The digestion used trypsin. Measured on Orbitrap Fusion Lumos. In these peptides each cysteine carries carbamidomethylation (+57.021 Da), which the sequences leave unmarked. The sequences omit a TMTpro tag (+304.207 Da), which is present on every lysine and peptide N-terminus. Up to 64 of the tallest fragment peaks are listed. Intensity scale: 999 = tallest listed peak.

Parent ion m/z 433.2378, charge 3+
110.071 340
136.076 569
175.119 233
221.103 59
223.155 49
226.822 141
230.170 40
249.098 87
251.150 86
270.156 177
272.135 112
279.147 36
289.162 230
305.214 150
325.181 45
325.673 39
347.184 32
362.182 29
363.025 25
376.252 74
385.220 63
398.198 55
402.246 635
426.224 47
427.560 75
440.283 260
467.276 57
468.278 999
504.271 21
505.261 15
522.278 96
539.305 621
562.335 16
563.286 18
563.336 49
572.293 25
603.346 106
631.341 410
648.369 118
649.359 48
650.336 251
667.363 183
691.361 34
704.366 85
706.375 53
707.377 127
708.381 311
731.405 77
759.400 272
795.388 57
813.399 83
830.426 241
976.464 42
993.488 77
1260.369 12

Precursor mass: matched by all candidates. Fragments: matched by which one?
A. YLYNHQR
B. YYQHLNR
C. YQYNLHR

B, which is YYQHLNR.

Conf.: confident, 99%
Interpreted peaks: 110.071 = Imm-H | 136.076 = Imm-Y | 175.119 = y1 | 223.155 = int HL-CO | 251.150 = int HL | 270.156 = y4(2+) | 272.135 = y2-NH3 | 289.162 = y2 | 305.214 = tag ion | 325.673 = y5-NH3(2+) | 385.220 = y3-NH3 | 402.246 = y3 | 427.560 = prec-NH3(3+) | 440.283 = a1 | 468.278 = b1 | 522.278 = y4-NH3 | 539.305 = y4 | 603.346 = a2 | 631.341 = b2 | 650.336 = y5-NH3 | 667.363 = y5 | 731.405 = a3 | 759.400 = b3 | 813.399 = y6-NH3 | 830.426 = y6